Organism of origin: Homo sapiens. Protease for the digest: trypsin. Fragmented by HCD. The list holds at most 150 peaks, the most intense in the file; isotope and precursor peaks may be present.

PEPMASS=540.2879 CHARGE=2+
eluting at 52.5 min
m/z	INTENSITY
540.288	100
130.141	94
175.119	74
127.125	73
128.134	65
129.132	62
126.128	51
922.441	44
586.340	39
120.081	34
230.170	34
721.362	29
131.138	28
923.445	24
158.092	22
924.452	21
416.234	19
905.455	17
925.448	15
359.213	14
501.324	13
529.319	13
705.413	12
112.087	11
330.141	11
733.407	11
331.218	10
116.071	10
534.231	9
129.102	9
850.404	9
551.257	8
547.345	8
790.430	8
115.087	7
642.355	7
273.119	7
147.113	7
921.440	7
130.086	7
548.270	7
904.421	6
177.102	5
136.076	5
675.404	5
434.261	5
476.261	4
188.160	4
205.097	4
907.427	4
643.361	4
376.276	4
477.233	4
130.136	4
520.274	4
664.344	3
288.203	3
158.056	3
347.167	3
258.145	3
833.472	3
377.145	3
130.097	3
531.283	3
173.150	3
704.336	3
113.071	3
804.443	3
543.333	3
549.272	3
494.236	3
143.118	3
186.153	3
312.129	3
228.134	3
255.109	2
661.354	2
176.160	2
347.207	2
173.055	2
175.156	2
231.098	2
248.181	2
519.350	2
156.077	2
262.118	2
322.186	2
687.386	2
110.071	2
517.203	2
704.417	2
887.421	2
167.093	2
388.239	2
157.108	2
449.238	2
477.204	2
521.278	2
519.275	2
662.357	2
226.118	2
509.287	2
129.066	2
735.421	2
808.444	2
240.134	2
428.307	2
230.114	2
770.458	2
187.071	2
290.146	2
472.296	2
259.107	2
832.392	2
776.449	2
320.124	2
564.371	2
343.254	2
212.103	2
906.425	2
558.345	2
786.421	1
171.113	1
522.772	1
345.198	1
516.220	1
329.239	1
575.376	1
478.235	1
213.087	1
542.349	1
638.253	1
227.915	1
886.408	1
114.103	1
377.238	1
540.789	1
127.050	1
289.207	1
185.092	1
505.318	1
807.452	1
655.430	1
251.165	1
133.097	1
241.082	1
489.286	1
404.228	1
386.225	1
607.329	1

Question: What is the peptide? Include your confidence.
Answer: [+229.1629]-EGIGFGDR - secure

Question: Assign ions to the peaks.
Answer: y1 (175.119) | y2 (290.146) | y3 (347.167) | y4 (494.236) | y5 (551.257) | y6 (664.344) | y7 (721.362) | b1 (359.213) | b2 (416.234) | b3 (529.319) | b4 (586.340) | b5 (733.407) | b6 (790.430) | b7 (905.455) | y1-H2O (157.108) | y1-NH3 (158.092) | y2-NH3 (273.119) | y3-NH3 (330.141) | y4-NH3 (477.204) | y5-NH3 (534.231) | y7-NH3 (704.336) | a1 (331.218) | a2 (388.239) | a3 (501.324) | a4 (558.345) | a5 (705.413) | p-H2O++ (531.283) | p++ (540.288) | GI-CO internal (143.118) | GI internal (171.113) | GD internal (173.055) | GF-CO internal (177.102) | GF internal (205.097) | GIG internal (228.134) | GFG internal (262.118) | FGD internal (320.124) | GFGD internal (377.145) | Imm-R-NH3 (112.087) | Imm-F (120.081) | whole tag (230.170) | reporter ion (126.128) | reporter ion (127.125) | reporter ion (128.134) | reporter ion (129.132) | reporter ion (130.136) | reporter ion (130.141) | reporter ion (131.138) | p++ isotope (540.789)